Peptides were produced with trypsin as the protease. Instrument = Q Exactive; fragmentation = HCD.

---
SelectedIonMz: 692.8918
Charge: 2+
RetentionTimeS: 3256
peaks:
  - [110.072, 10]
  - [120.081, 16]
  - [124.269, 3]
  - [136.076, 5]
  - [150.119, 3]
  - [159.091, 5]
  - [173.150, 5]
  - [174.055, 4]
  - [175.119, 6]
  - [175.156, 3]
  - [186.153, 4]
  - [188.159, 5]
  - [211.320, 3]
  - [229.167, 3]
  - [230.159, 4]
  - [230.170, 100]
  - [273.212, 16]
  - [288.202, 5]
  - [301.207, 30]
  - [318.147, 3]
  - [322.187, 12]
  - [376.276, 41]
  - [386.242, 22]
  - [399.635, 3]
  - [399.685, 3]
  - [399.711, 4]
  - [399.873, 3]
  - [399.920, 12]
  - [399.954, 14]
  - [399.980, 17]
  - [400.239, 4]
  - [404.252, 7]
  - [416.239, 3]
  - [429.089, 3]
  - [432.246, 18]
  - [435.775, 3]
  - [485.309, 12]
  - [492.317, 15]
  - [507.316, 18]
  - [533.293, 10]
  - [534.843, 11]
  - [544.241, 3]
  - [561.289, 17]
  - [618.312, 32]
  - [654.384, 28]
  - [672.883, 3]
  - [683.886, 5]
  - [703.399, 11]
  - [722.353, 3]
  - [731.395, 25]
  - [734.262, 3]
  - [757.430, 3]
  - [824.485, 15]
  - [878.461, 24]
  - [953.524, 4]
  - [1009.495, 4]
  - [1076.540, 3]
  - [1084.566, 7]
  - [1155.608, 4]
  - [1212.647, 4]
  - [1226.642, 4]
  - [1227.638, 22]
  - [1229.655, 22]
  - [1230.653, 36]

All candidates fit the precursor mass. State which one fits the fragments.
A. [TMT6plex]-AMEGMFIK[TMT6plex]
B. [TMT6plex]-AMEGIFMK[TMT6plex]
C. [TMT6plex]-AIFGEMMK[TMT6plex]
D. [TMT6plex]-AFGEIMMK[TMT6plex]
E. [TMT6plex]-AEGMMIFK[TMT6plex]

B. Ion matches (b and y): 9 for A, 13 for B, 6 for C, 6 for D and 5 for E.

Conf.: 99%
Fragment matches:
immonium F: 120.08
tag ion: 230.17
a1: 273.21
b1: 301.21
y1: 376.28
a2: 404.25
b2: 432.25
y2: 507.32
a3: 533.29
b3: 561.29
b4: 618.31
y3: 654.38
parent-H2O^2+: 683.89
a5: 703.40
b5: 731.40
y5: 824.49
b6: 878.46
y6: 953.52
b7: 1009.50
y7: 1084.57